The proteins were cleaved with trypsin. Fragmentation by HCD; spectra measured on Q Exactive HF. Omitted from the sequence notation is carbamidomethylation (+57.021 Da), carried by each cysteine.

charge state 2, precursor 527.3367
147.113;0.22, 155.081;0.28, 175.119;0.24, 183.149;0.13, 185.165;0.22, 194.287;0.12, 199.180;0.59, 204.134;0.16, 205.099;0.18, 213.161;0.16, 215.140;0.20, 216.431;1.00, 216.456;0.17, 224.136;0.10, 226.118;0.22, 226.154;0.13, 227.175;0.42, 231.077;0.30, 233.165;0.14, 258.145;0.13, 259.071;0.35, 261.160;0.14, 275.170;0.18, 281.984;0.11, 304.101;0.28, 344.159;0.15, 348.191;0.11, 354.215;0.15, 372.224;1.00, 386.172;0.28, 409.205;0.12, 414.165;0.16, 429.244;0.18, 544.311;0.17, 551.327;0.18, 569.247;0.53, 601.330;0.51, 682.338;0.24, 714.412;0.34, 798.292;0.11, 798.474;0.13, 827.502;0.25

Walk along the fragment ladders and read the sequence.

The precursor ion (m/z 527.3367, charge 2+) has a neutral mass of 1052.659 Da.

y ions: C-terminus first, starting mass water plus a proton (19.018):
y1 147.113: +128.095 = K
y2 204.134: +57.021 = G
y4 348.191: +144.057 = possibly G + S (order not shown)
y6 544.311: +196.120 = possibly P + V (order not shown)
y7 601.330: +57.019 = G
y8 714.412: +113.082 = L/I
y9 827.502: +113.090 = L/I
Gap from the last y ion to MH+: 226.16 = tentatively L/I + L/I

Result: {226.16}LLG{196.120}{144.057}GK, incomplete where a mass is shown. Mass does not tell L from I, so L stands for either.

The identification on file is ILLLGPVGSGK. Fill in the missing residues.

The gap of 226.16 is IL, calculated 226.168.
The gap of 196.120 is PV, calculated 196.121.
The gap of 144.057 is GS, calculated 144.053.
Calculated mass 1052.659 Da; observed 1052.659 Da.

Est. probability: 99%
Assignments:
  147.113 y1
  204.134 y2
  348.191 y4
  224.136 y5^2
  544.311 y6
  601.330 y7
  714.412 y8
  827.502 y9
  227.175 b2
  429.244 y5-H2O
  199.180 a2